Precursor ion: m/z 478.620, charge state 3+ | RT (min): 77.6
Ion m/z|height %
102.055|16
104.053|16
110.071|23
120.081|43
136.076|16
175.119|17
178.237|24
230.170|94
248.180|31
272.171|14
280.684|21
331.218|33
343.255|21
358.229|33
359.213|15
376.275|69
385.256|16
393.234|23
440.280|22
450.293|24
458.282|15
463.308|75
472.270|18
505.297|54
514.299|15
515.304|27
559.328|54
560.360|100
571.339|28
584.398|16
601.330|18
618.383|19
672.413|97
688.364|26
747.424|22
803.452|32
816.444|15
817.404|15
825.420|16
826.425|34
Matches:
1. [TMT6plex]-VETLMAPSK[TMT6plex] - 0.99
Mods: a TMT 6/10/11-plex tag on the N-terminus and a TMT 6/10/11-plex tag on K9; Chemical formula: C58[13C]8H114N12[15N]2O18S; Monoisotopic mass: 1432.8365 Da; Intensity explained: 48%; Bond coverage: 7 of 8; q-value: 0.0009; Source protein: Ribosome receptor lysine/proline rich domain-containing protein (KTN1, A0ABI7YP03); Residues whose order the peaks leave open: V1-E2
What each peak is:
ion	m/z
y1	376.275
y2	463.308
y3	560.360
y3²⁺	280.684
b2	458.282
b3	559.328
b4	672.413
b5	803.452
y3-NH3²⁺	272.171
imm. E	102.055
imm. M	104.053
whole tag	230.170

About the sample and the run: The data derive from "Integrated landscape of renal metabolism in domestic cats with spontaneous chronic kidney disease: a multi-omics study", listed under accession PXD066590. The biological source of the sample is Felis catus. Proteins were subjected to digestion with trypsin. Run on Orbitrap Fusion Lumos.